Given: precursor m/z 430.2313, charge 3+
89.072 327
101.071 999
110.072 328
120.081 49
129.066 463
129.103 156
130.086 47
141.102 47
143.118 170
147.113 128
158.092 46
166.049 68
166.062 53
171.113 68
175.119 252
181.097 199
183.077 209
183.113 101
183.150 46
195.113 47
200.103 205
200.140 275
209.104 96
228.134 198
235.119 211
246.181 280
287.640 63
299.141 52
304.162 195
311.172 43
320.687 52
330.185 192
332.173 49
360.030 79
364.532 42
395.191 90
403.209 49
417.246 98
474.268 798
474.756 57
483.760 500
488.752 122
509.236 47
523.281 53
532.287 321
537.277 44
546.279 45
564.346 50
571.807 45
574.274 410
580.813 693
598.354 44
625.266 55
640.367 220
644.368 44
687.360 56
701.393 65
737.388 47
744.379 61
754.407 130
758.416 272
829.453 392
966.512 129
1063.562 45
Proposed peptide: GAPPHAGGGIGLER
Chance of being right: 0.99
PTMs: none
Elemental formula: C55H89N19O17
Calculated mass: 1287.6684 Da
Mass error: +2.9 ppm
Share of listed intensity explained: 62%
Taxon: Homo sapiens
Measured neutral mass: 1287.672 Da
Residues the ladder does not order: G1-A2, G9-I10
Fragment annotation: a2 at 101.071; immonium H at 110.072; b2 at 129.066; GI-CO internal at 143.118; y1-NH3 at 158.092; GI internal at 171.113; y1 at 175.119; PP internal at 195.113; HA internal at 209.104; GGI internal at 228.134; PH internal at 235.119; y2 at 304.162; PPH internal at 332.173; APPH internal at 403.209; y3 at 417.246; y4 at 474.268; y10-H2O²⁺ at 474.756; y10²⁺ at 483.760; y11-H2O²⁺ at 523.281; y11²⁺ at 532.287; y12-H2O²⁺ at 571.807; y12²⁺ at 580.813; y6 at 644.368; y7 at 701.393; y8 at 758.416; y9 at 829.453; y10 at 966.512; y11 at 1063.562

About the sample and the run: The sample was taken from Homo sapiens. The sample: run type: fraction series; strain: Hep3B; material: cells; health: hepatocellular carcinoma; method: Q Exactive, data-dependent LC-MS/MS; fraction: fraction 24. The peptide ions were fragmented by HCD.